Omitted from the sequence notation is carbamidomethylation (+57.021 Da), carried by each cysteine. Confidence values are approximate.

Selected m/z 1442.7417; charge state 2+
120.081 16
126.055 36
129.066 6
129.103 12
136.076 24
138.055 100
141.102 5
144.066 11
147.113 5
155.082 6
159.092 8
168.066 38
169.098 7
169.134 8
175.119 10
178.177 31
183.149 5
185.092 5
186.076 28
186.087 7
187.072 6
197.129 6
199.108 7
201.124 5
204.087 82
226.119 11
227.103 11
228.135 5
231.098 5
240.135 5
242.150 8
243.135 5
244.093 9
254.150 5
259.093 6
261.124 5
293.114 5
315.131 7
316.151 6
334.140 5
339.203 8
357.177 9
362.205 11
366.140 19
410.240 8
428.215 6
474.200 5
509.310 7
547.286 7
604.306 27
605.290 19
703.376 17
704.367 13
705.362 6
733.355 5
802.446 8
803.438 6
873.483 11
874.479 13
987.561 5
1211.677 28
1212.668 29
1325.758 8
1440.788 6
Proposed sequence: LQDAFSAIGQNADLDLPQ[+0.9840]IAVVGGQSAGK [65%]
Assignments:
120.081 16 Imm-F
126.055 36 ?
129.066 6 ?
129.103 12 y(1)-H2O
136.076 24 ?
138.055 100 ?
141.102 5 ?
144.066 11 ?
147.113 5 y(1)
155.082 6 ?
159.092 8 ?
168.066 38 ?
169.098 7 ?
169.134 8 ?
175.119 10 ?
178.177 31 ?
183.149 5 ?
185.092 5 ?
186.076 28 ?
186.087 7 ?
187.072 6 ?
197.129 6 ?
199.108 7 ?
201.124 5 ?
204.087 82 ?
226.119 11 ?
227.103 11 ?
228.135 5 ?
231.098 5 ?
240.135 5 ?
242.150 8 b(2)
243.135 5 ?
244.093 9 ?
254.150 5 ?
259.093 6 ?
261.124 5 ?
293.114 5 ?
315.131 7 internal-QDA
316.151 6 ?
334.140 5 internal-DAF
339.203 8 ?
357.177 9 b(3)
362.205 11 y(4)
366.140 19 ?
410.240 8 ?
428.215 6 b(4)
474.200 5 ?
509.310 7 ?
547.286 7 y(6)
604.306 27 y(7)
605.290 19 ?
703.376 17 y(8)
704.367 13 ?
705.362 6 a(7)
733.355 5 b(7)
802.446 8 y(9)
803.438 6 ?
873.483 11 y(10)
874.479 13 ?
987.561 5 ?
1211.677 28 ?
1212.668 29 y(13)
1325.758 8 y(14)
1440.788 6 y(15)

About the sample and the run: The sample: organism: Mus musculus; material: brain; treatment: sialidase. Proteolysis was carried out with trypsin. Measured on Orbitrap Fusion Lumos (HCD).